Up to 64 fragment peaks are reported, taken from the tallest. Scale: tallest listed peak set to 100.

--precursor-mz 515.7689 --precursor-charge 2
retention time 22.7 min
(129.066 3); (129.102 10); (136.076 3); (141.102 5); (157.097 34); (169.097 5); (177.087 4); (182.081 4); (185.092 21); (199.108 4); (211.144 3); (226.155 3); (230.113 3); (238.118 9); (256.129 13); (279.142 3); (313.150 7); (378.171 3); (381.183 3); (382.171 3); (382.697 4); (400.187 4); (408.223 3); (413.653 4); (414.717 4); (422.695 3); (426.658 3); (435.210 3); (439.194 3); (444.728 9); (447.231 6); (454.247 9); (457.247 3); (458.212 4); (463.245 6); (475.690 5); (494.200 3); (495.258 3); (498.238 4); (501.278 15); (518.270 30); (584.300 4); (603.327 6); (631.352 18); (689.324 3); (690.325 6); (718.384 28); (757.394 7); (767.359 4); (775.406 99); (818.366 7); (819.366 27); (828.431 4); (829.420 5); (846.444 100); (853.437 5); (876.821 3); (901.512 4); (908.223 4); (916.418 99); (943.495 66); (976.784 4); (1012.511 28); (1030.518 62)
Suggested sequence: SPAGSIARNSA
Match confidence: 0.99
Formula: C41H71N15O16 | Calculated mass: 1029.5203 Da | Precursor error: +2.8 ppm | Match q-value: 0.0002 | Taxon: Homo sapiens | Observed mass: 1029.523 Da | Residues the ladder does not order: R8-N9, S10-A11
Annotation: y(2) 177.09, y(4) 447.23, y(5) 518.27, y(6) 631.35, y(7) 718.38, y(8) 775.41, y(9) 846.44, y(10) 943.50, b(2) 185.09, b(3) 256.13, b(4) 313.15, b(5) 400.19, b(7) 584.30, y(8)-H2O 757.39, y(9)-H2O 828.43, y(9)-NH3 829.42, y(9)-H2O++ 414.72, y(10)-H2O++ 463.25, b(3)-H2O 238.12, b(5)-H2O 382.17, b(6)-H2O 495.26, a(2) 157.10, internal AG 129.07, internal PA-CO 141.10, internal PA 169.10

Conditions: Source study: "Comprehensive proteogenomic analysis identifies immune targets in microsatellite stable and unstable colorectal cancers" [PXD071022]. Sample origin: Homo sapiens. Sample conditions: material: primary tumor tissue (large intestine); clinical group: mucinous adenocarcinoma; extract: HLA class I peptides (W6/32 immunoprecipitation). The analysis was done without digesting the sample with a protease. Which instrument? Orbitrap Ascend.